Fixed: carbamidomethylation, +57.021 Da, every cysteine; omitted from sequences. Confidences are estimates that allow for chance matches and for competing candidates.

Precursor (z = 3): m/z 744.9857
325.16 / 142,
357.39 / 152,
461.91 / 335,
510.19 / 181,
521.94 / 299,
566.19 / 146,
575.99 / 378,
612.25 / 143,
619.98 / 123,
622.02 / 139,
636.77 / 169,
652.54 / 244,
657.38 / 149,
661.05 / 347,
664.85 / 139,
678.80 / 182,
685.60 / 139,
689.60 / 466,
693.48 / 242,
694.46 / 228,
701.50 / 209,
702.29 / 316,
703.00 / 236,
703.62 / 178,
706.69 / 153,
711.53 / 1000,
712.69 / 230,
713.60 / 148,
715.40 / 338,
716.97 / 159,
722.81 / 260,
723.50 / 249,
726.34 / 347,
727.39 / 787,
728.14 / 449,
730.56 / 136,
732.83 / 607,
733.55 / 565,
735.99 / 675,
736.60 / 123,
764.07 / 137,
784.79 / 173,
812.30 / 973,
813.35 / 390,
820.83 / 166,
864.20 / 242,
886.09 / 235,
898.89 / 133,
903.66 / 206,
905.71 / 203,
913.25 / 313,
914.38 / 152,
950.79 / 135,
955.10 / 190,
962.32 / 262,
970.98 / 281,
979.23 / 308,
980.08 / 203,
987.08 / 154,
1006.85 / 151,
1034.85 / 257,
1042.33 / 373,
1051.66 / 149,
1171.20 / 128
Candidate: GM[+15.9949]VDM[+15.9949]FVTENDDGTLNWEK, confident
Modified residues: oxidation on M2 and oxidation on M5
Molecular formula: C94H141N23O36S2
Theoretical neutral mass: 2231.9351 Da
Error: +0.1 ppm
Intensity explained: 32%
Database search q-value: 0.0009
Measured neutral mass: 2231.935 Da
Order taken from the database: G1-M5, F6-V7, N10-D11, D12-L15, E18-K19
Matched peaks:
- 461.91: y_3+
- 521.94: b_9++
- 566.19: b_5+
- 575.99: y_4+
- 661.05: y_11++
- 711.53: y_12++
- 812.30: b_7+
- 813.35: b_7+ M+1
- 913.25: b_8+
- 914.38: b_8+ M+1
- 962.32: y_8+
- 979.23: b_17++
- 1034.85: b_18-H2O++
- 1042.33: b_9+

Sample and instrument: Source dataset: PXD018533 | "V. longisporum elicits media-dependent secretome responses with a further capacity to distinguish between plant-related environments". Organism(s): Verticillium longisporum. Experimental condition: strain: Vl43; material: culture supernatant (exoproteome); medium: simulated xylem medium; time: 4 days in test medium after 4 days pre-culture. The peptides result from digestion with trypsin. The measurements used LTQ Orbitrap Velos as the mass spectrometer and CID for fragmentation. Low-resolution MS/MS; allow 0.5 m/z on fragment masses.